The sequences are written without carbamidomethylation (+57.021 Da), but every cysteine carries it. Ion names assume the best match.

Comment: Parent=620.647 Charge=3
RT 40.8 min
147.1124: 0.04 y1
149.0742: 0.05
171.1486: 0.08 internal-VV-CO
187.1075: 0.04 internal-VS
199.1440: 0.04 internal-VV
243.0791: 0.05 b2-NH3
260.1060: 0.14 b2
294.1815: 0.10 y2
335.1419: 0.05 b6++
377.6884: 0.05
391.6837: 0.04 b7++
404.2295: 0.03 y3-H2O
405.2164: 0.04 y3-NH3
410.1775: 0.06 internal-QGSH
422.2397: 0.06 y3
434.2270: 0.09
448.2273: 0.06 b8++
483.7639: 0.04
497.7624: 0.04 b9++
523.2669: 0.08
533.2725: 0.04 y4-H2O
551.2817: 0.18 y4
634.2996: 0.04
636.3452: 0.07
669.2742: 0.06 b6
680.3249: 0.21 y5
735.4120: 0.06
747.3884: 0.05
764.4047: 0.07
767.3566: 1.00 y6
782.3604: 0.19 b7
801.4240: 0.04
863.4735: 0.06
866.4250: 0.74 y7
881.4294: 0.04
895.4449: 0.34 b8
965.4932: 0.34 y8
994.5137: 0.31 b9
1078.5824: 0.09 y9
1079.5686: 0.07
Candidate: MQGSHQLLVVSEEQFK
Probability correct: 99%
Modifications: none; Molecular formula: C81H130N22O26S; Calculated monoisotopic mass: 1858.9247 Da; Backbone bonds with an ion: 11 of 15; Taxon: Homo sapiens; Measured neutral mass: 1858.919 Da; Order not shown by the fragments: M1-Q2, G3-Q6

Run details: Sample from Homo sapiens. Fragmented by HCD.